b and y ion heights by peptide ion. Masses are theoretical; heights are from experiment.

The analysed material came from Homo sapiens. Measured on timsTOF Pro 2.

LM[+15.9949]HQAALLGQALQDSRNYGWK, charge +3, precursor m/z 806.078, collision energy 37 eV
390.214:96 y3
398.186:64 b3
526.244:46 b4
553.277:78 y4
577.273:92 y9 2+
597.281:93 b5
632.348:37 b12 2+
633.815:100 y10 2+
668.318:22 b6
733.363:52 y12 2+
874.958:14 y15 2+
910.453:56 y7
910.476:75 y16 2+
945.995:47 y17 2+
1010.024:77 y18 2+
1042.521:73 b19 2+
1078.553:72 y19 2+
1079.567:78 b10
1135.560:49 b20 2+
1153.538:61 y9
1266.623:42 y10

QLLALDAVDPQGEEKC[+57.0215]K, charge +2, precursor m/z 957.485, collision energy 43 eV
307.143:83 y2
355.234:80 b3
426.271:32 b4
435.238:100 y3
539.355:73 b5
564.281:32 y4
654.382:49 b6
725.419:40 b7
750.345:52 y6
939.515:80 b9
975.456:98 y8
1090.483:15 y9
1189.552:36 y10
1260.589:56 y11

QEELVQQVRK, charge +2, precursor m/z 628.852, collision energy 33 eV
303.214:68 y2
387.151:96 b3
402.282:92 y3
500.235:75 b4
530.341:100 y4
658.399:89 y5
757.468:64 y6
870.552:55 y7
999.595:65 y8
1110.590:75 b9

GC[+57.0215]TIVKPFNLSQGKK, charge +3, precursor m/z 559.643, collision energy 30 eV
218.059:9 b2
319.107:25 b3
332.229:21 y3
387.727:40 y7 2+
432.191:16 b4
460.288:20 y4
509.788:39 y9 2+
531.260:23 b5
547.320:35 y5
573.835:44 y10 2+
609.321:14 b11 2+
623.369:100 y11 2+
659.354:19 b6
660.404:19 y6
673.350:21 b12 2+
679.911:52 y12 2+
730.435:71 y13 2+
756.407:17 b7
774.447:11 y7
921.515:13 y8
1017.519:12 b9
1018.568:34 y9
1130.603:22 b10
1146.663:10 y10
1217.635:2 b11
1245.731:4 y11

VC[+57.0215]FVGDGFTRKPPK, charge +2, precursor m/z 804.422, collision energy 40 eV
506.243:100 b4
625.414:96 y5
930.552:66 y8
1102.600:84 y10
1267.625:64 b11
1364.678:25 b12

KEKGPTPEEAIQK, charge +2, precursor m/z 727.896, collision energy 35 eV
443.261:66 b4
459.293:97 y4
588.335:91 y5
641.362:100 b6
814.430:67 y7
915.478:53 y8
996.500:83 b9
1012.531:67 y9
1069.552:80 y10
1180.621:56 b11
1197.647:81 y11
1308.679:20 b12
1326.690:54 y12

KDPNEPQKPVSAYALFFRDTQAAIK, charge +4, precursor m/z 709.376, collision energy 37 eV
244.129:43 b2
331.234:39 y3
455.225:28 b4
469.241:20 b8 2+
517.767:23 b9 2+
567.301:26 b10 2+
584.267:48 b5
631.377:28 y6
646.336:31 b12 2+
655.367:40 y11 2+
681.320:24 b6
763.386:26 b14 2+
772.417:32 y13 2+
807.936:17 y14 2+
809.379:9 b7
819.928:30 b15 2+
851.452:29 y15 2+
900.986:14 y16 2+
937.474:22 b8
949.512:100 y17 2+
1013.560:31 y18 2+
1049.574:29 y9
1126.115:20 y20 2+
1153.084:17 b20 2+
1196.642:31 y10
1220.627:14 b11
1288.151:35 b23 2+
1291.664:20 b12
1309.726:3 y11
1380.763:16 y12

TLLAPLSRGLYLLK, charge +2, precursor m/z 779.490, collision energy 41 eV
260.197:82 y2
328.223:87 b3
373.281:57 y3
399.260:80 b4
536.344:94 y4
852.530:68 b8
1022.636:62 b10
1159.720:79 y10
1185.699:78 b11
1230.757:42 y11
1298.783:28 b12
1343.841:100 y12
1411.867:58 b13

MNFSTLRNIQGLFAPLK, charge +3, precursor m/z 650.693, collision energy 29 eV
246.091:38 b2
357.250:65 y3
393.159:47 b3
428.287:28 y4
437.263:47 y8 2+
480.191:26 b4
482.737:30 b8 2+
539.279:33 b9 2+
575.355:40 y5
603.308:33 b10 2+
631.819:35 b11 2+
685.419:73 y12 2+
688.439:15 y6
735.943:81 y13 2+
745.461:100 y7
779.459:46 y14 2+
852.993:95 y15 2+
873.519:31 y8
902.482:16 b16 2+
910.015:46 y16 2+
964.467:22 b8
986.603:29 y9
1077.551:25 b9
1100.646:21 y10

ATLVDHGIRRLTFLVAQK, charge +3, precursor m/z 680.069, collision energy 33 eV
346.208:58 y3
500.271:65 b5
667.389:6 b12 2+
769.968:78 y13 2+
806.477:48 y7
827.481:60 y14 2+
846.999:65 b15 2+
877.015:87 y15 2+
882.518:48 b16 2+
919.561:39 y8
933.557:100 y16 2+
946.547:52 b17 2+
984.081:57 y17 2+